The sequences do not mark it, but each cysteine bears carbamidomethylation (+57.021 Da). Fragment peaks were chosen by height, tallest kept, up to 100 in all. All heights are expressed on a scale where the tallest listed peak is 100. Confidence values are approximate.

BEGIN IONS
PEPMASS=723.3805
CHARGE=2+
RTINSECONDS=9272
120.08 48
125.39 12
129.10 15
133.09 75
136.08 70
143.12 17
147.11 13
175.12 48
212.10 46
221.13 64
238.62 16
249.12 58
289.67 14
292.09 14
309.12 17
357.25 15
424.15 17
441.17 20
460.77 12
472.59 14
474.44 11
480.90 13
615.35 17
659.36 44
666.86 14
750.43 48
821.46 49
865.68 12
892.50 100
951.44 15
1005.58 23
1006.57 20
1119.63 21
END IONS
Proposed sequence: NPDNIAAWYLLR, probability 0.99
Calculated mass: 1444.7463 Da | Mass error: +0.1 ppm | Backbone bonds with an ion: 7 of 11 | Neutral mass: 1444.746 Da | Residues the ladder does not order: N1-P2, W8-L11
Peak labels: y1 (175.12); y5 (750.43); y6 (821.46); y7 (892.50); y8 (1005.58); y9 (1119.63); b2 (212.10); b4 (441.17); b3-H2O (309.12); b4-NH3 (424.15); imm(Y) (136.08)

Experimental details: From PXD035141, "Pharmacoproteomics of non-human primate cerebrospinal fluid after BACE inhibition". The sample analysed here came from Macaca mulatta. The peptides result from digestion with trypsin. The spectra come from Q Exactive, and fragmentation was by HCD.